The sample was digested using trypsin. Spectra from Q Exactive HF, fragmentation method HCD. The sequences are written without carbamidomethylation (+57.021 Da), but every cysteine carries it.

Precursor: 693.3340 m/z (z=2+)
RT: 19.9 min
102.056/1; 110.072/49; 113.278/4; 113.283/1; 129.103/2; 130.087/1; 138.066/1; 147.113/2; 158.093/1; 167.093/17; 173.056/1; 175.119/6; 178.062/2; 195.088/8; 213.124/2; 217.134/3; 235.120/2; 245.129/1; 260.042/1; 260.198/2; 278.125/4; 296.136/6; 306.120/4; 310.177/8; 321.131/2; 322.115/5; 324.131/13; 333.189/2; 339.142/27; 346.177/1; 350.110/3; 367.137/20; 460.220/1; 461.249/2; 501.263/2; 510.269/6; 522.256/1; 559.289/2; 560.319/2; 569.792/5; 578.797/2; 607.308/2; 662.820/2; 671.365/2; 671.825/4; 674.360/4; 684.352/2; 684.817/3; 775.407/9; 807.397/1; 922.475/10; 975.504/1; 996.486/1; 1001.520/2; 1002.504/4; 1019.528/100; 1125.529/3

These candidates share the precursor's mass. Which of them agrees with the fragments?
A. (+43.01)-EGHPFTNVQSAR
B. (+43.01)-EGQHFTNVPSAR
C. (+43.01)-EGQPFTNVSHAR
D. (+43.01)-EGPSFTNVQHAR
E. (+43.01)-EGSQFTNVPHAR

Answer: A
Matched fragment ions of the b and y series: 13 for A, 5 for B, 4 for C, 4 for D and 4 for E.

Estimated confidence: very likely
Ions assigned:
mz,ion
102.056,imm(E)
110.072,imm(H)
158.093,y1-NH3
167.093,int GH-CO
173.056,b1
175.119,y1
195.088,int GH
217.134,int PF-CO
235.120,int HP
245.129,int PF
333.189,y3
339.142,a3
346.177,int PFT
367.137,b3
460.220,int PFTN
461.249,y4
501.263,y9-H2O^2
510.269,y9^2
559.289,int PFTNV
560.319,y5
569.792,y10-H2O^2
578.797,y10^2
607.308,y11^2
674.360,y6
684.817,precursor-NH3^2
775.407,y7
922.475,y8
1001.520,y9-H2O
1002.504,y9-NH3
1019.528,y9